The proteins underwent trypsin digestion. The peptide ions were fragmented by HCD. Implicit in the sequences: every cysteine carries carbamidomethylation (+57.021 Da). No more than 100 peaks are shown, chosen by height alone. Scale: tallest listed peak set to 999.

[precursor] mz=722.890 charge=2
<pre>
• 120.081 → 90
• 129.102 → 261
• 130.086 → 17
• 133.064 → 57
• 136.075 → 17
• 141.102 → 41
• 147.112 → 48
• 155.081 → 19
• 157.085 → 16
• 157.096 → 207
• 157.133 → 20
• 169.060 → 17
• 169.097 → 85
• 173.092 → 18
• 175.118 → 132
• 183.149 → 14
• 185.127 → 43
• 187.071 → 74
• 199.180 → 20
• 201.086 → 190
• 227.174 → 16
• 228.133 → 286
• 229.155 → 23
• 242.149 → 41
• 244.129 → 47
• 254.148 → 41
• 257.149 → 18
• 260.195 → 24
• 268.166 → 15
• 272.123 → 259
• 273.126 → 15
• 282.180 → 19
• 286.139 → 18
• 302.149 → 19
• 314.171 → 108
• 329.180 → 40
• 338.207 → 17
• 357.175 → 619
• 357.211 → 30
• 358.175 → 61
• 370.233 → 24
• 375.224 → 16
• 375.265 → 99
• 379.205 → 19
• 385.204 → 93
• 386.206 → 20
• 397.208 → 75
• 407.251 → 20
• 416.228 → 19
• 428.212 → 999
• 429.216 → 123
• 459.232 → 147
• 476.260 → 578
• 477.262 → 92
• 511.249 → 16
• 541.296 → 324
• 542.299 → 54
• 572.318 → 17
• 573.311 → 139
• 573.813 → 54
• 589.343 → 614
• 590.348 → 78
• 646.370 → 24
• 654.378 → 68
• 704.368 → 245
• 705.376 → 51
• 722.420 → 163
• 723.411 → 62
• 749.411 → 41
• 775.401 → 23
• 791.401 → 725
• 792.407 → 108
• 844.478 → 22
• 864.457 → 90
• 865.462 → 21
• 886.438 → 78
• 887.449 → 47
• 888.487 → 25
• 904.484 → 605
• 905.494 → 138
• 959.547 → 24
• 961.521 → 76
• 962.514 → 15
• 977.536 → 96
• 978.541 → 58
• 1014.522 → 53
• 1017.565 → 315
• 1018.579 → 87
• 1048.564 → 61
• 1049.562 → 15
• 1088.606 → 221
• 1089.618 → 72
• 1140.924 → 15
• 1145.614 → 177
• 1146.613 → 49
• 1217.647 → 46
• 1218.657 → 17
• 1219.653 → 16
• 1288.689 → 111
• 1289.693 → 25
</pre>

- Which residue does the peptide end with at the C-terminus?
  R, arginine.

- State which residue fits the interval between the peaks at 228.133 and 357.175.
  The residue mass of glutamate (E) is 129.043, which matches the gap of 129.042.

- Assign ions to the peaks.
  b4 428.212, y7 791.401, b3 357.175, y5 589.343, y8 904.484, y4 476.260, b5 541.296, y9 1017.565, b2 228.133, a1 129.102, internal-AEA 272.123, y6 704.368, y10 1088.606, b1 157.096, internal-AE 201.086, y4-NH3 459.232, y8 isotope 905.494, y1 175.118, b4 isotope 429.216, y12 1288.689, y7 isotope 792.407, internal-EAL 314.171, internal-AEAL 385.204, y4 isotope 477.262, Imm-F 120.081, y5 isotope 590.348, y10 isotope 1089.618, b6 654.378, b3 isotope 358.175, b10-H2O 1048.564, b5 isotope 542.299, y6 isotope 705.376, y11 1217.647, internal-AL 185.127, a3 329.180, y12 isotope 1289.693, internal-AEAL isotope 386.206, internal-AL-CO 157.133, internal-LL-CO 199.180, internal-PGF 302.149, y3 379.205, internal-PG 155.081, internal-AE-CO 173.092, y11 isotope 1218.657, y5-NH3 572.318, internal-LL 227.174, y11 2nd isotope 1219.653, internal-LPG 268.166, internal-AEA isotope 273.126, b10-H2O isotope 1049.562

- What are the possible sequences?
  * [+43.0058]-IAEALLSDLPGFR [99%]

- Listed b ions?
  b1, b2, b3, b4, b5 and b6.

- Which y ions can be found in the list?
  y1, y3, y4, y5, y6, y7, y8, y9, y10, y11 and y12.

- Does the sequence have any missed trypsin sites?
  None present.

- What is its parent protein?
  Cytoplasmic dynein 2 heavy chain 1 (DYNC2H1, Q8NCM8), residues 502 to 514.